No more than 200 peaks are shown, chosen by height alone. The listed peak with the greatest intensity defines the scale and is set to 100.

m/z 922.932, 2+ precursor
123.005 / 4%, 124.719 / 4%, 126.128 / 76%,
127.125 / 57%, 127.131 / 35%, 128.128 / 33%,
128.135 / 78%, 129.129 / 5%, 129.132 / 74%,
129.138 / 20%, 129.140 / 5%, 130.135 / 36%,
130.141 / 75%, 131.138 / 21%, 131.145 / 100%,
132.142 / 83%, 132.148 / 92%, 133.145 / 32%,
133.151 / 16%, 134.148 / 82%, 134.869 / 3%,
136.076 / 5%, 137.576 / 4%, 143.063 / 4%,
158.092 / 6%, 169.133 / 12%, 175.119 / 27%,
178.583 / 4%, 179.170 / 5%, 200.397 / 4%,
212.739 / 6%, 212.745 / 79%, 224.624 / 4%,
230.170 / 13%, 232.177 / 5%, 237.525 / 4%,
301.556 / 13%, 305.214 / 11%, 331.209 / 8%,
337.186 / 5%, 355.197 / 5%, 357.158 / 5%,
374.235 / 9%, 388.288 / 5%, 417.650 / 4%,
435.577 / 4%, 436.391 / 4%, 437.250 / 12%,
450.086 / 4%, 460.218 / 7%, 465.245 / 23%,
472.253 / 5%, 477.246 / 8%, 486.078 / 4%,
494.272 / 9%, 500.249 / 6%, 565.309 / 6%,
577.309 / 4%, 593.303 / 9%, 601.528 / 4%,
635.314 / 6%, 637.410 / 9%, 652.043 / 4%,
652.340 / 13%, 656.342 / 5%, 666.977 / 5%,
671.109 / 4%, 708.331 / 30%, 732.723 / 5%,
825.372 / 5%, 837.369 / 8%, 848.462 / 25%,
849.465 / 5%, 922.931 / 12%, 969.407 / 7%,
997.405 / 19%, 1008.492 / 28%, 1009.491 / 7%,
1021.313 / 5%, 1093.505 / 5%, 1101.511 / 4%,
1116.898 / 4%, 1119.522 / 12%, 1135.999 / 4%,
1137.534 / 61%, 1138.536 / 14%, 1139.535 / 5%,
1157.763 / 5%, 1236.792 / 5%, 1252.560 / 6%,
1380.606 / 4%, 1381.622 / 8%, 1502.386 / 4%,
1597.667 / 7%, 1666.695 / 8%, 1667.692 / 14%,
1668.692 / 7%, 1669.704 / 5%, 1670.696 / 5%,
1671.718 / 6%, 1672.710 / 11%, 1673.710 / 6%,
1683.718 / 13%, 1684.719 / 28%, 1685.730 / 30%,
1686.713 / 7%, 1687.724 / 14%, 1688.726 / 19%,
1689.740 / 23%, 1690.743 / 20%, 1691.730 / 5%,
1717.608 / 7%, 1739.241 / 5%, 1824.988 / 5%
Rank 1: (tmtpro)-C(cam)QDEC(cam)PVGTYGVR
Confidence in the match: very high, 99%
Modifications: a TMTpro tag on the N-terminus, carbamidomethylation on C1 and carbamidomethylation on C5; Elemental formula: C70[13C]7H122N20[15N]2O26S2; Calculated monoisotopic mass: 1843.8518 Da; Intensity explained: 70%; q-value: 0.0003; Order not fixed by the main ion series: P6-V7, G8-T9, G11-V12
Peaks accounted for: tag reporter = 131.145, tag reporter = 132.148, tag reporter = 132.142, tag reporter = 134.148, tag reporter = 128.135, tag reporter = 126.128, tag reporter = 130.141, tag reporter = 129.132, y10 = 1137.534, tag reporter = 127.125, tag reporter = 130.135, tag reporter = 127.131, tag reporter = 128.128, tag reporter = 133.145, b3 = 708.331, y9 = 1008.492, y1 = 175.119, y8 = 848.462, b1 = 465.245, tag reporter = 131.138, tag reporter = 129.138, b5 = 997.405, tag reporter = 133.151, y10+i = 1138.536, y6 = 652.340, precursor^2 = 922.931, y10-H2O = 1119.522, a1 = 437.250, cleaved tag = 305.214, b2 = 593.303, y4 = 494.272, y4-NH3 = 477.246, b4 = 837.369, y3 = 331.209, y9+i = 1009.491, a5 = 969.407, y6-NH3 = 635.314, y11 = 1252.560, a2 = 565.309, y1-NH3 = 158.092, int(C(cam)PV) = 357.158, int(PVGT) = 355.197, y8+i = 849.465, immonium Y = 136.076, tag reporter = 129.129, y10+2i = 1139.535, tag reporter = 129.140, y5-H2O = 577.309

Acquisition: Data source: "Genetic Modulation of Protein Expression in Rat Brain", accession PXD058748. In terms of species, the sample is from Rattus norvegicus. Conditions of this sample: material: whole brain. The digesting enzyme was trypsin. Data were collected with HCD fragmentation on Orbitrap Fusion.